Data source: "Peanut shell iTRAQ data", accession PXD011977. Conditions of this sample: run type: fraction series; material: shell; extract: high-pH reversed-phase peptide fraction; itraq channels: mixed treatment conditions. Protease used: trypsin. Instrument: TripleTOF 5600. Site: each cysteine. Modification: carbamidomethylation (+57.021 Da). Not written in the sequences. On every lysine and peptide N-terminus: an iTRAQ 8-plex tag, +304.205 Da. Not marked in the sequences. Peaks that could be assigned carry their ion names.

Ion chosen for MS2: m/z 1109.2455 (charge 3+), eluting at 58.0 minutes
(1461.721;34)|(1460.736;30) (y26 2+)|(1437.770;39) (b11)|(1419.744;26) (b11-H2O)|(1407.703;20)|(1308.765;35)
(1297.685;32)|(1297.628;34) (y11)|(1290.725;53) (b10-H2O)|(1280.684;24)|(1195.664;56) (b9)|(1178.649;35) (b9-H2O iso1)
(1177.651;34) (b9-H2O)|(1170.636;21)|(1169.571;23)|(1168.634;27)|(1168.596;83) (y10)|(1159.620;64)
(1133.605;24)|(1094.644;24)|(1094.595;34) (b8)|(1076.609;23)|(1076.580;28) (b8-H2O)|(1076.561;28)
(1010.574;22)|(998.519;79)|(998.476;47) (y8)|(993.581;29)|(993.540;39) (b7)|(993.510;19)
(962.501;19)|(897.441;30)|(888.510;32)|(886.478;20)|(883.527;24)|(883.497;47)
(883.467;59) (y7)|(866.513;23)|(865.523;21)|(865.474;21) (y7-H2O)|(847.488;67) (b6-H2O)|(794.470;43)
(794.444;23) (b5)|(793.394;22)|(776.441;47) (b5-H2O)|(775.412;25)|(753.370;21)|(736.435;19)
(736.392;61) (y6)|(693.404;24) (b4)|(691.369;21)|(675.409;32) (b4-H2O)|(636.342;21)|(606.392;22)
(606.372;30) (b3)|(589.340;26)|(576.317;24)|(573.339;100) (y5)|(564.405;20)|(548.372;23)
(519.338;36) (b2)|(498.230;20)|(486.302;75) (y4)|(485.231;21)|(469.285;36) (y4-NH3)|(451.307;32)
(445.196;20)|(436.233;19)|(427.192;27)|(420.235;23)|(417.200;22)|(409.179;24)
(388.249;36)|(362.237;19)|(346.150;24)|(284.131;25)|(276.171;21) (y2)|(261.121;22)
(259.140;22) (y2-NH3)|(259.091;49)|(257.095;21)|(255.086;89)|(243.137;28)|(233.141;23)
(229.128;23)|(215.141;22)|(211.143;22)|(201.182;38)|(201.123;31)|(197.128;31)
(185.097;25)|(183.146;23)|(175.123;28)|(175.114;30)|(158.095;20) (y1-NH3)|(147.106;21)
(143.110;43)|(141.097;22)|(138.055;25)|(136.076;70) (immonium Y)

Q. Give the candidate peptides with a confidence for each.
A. TLSSTAQTTIEIDSLYEGIDFYSPITR
Probability: 0.99

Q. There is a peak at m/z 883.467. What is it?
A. m/z 883.467 corresponds to y7, i.e. the last 7 residues (FYSPITR), charge 1+.

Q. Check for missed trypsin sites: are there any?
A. Count: 0.

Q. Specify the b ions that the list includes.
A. b2, b3, b4, b5, b7, b8, b9 and b11.